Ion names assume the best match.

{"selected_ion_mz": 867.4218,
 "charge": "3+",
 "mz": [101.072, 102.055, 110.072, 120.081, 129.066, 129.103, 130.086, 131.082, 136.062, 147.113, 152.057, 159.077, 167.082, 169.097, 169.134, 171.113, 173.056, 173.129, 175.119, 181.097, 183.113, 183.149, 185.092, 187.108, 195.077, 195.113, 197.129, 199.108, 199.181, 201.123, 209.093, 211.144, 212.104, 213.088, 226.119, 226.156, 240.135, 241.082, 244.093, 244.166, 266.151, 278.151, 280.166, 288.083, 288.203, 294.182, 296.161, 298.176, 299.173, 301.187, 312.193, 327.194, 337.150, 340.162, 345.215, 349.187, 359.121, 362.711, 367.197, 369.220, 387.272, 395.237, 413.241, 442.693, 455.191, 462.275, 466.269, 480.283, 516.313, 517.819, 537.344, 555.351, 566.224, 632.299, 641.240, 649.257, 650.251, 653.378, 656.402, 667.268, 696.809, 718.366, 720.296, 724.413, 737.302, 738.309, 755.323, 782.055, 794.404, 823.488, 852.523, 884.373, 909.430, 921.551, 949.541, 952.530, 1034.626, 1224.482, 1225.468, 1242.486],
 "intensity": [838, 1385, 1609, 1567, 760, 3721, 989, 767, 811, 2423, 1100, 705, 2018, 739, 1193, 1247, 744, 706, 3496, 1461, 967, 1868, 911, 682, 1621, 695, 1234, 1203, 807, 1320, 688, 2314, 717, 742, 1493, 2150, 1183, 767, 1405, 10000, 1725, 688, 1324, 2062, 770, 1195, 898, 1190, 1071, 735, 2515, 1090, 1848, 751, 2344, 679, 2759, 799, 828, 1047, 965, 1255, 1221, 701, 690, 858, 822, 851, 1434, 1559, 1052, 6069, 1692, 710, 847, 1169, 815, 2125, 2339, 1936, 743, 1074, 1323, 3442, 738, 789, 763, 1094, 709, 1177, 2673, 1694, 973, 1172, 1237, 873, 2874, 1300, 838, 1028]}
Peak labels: 147.113 -> y1 +K, 244.166 -> y2 +P, 345.215 -> y3 +T, 555.351 -> y5 +PL, 656.402 -> y6 +T, 852.523 -> y8 +PV, 226.119 -> b2 +QP, 755.323 -> b7, 884.373 -> b8 +E, 1242.486 -> b12, 129.103 -> y1-H2O, 130.086 -> y1-NH3, 226.156 -> y2-H2O, 537.344 -> y5-H2O, 921.551 -> y9-H3PO4, 1034.626 -> y10-H3PO4, 517.819 -> y10-H3PO4 2+, 209.093 -> b2-NH3, 337.150 -> b3-NH3, 566.224 -> b5-NH3, 667.268 -> b6-NH3, 738.309 -> b7-NH3, 1224.482 -> b12-H2O, 1225.468 -> b12-NH3, 101.072 -> a1, 244.093 -> AGD internal, 280.166 -> PVT-H2O internal, 288.083 -> GDD internal, 294.182 -> TPL-H2O internal, 298.176 -> PVT internal, 312.193 -> TPL internal, 340.162 -> PQN internal, 359.121 -> AGDD internal, 413.241 -> TPLT internal, 455.191 -> PQND internal, 102.055 -> E immonium
Rank 1: QPQNDTAEAGDDLIIS[Phospho]PVTPLTPK (confident, 99%)
Intensity explained: 49% | Bond coverage: 10 of 23 | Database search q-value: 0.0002 | Order not fixed by the main ion series: Q1-P2, Q3-A7, A9-D12, L13-S16, P17-V18, P20-L21

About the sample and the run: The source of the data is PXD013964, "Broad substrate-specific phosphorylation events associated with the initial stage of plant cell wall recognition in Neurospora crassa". Organism(s): Neurospora crassa. Sample conditions: strain: FGSC 2489; genotype: wild type; medium: Vogel's salts, pre-grown on 2% sucrose; treatment: D-glucose; dose: 2 mM; time: 2 minute; extract: IMAC phosphopeptide enrichment. The enzyme used for digestion was trypsin. Acquisition instrument: Q Exactive.